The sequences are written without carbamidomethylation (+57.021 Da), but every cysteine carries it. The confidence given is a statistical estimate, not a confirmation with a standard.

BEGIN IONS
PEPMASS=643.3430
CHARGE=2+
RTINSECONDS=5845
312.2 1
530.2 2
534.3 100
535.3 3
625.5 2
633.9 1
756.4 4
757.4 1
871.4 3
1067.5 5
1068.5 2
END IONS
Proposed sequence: AFPVDPELLER
Probability: 0.90
Competing matches: none
Modifications: none
Monoisotopic mass: 1284.6714 Da
Precursor error: +0.0 ppm
Cleavages seen: 2 of 10
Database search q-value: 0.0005
From protein: Embryonal Fyn-associated substrate (Efs, Q64355)
Location: 400-410
Observed mass: 1284.671 Da
Fragment ions: 871.4 [y7] | 1067.5 [y9 +PV] | 534.3 [y9^2] | 1068.5 [y9 13C]

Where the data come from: The sample was obtained from Mus musculus. Experimental condition: material: brain HA immunoprecipitate, HA-MOP gel band; genotype: HA-MOP knock-in (HA-tagged Oprm1); treatment: fentanyl; dose: 300 µg/kg i.p; time: 15 min; extract: anti-HA immunoprecipitation, in-gel tryptic digest. Digestion was done with trypsin. The instrument was LTQ Orbitrap Velos, and the fragmentation method was CID. Fragment m/z values are accurate only to about 0.5.